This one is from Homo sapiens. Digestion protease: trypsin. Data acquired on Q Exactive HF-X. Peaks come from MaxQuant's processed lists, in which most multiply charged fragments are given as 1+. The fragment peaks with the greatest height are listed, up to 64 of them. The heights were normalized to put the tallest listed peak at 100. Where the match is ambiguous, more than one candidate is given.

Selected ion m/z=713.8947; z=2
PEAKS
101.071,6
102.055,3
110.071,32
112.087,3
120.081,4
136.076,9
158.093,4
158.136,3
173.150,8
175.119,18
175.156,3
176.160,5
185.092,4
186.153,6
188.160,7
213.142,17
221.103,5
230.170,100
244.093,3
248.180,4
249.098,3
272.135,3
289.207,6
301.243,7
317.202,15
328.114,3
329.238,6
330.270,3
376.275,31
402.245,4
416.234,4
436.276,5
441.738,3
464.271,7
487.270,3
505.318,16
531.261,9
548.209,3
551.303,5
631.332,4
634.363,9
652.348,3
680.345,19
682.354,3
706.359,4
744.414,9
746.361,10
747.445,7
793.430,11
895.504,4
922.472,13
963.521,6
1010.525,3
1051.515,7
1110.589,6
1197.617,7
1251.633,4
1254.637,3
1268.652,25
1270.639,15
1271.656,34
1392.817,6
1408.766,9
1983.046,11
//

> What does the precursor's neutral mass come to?
Taking the proton mass 1.00728 off the m/z and then multiplying by 2 gives 1425.775 Da.

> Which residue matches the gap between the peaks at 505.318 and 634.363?
Peak-to-peak difference 129.045; matches glutamate (E), residue mass 129.043.

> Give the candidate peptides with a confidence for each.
{"(tmt)-SFSELEEK(tmt)": "near certain"}

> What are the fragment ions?
102.06 (imm. E); 120.08 (imm. F); 230.17 (intact tag); 289.21 (a1); 317.20 (b1); 376.28 (y1); 436.28 (a2); 464.27 (b2); 505.32 (y2); 551.30 (b3); 634.36 (y3); 652.35 (a4); 680.35 (b4); 747.45 (y4); 793.43 (b5); 922.47 (b6); 963.52 (y6); 1051.52 (b7); 1110.59 (y7)

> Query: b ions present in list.
b1, b2, b3, b4, b5, b6 and b7.

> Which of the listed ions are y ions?
y1, y2, y3, y4, y6 and y7.

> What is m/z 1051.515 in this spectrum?
Assignment for m/z 1051.515: b7, i.e. the first 7 residues (SFSELEE), charge 1+.

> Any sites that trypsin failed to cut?
No site was missed.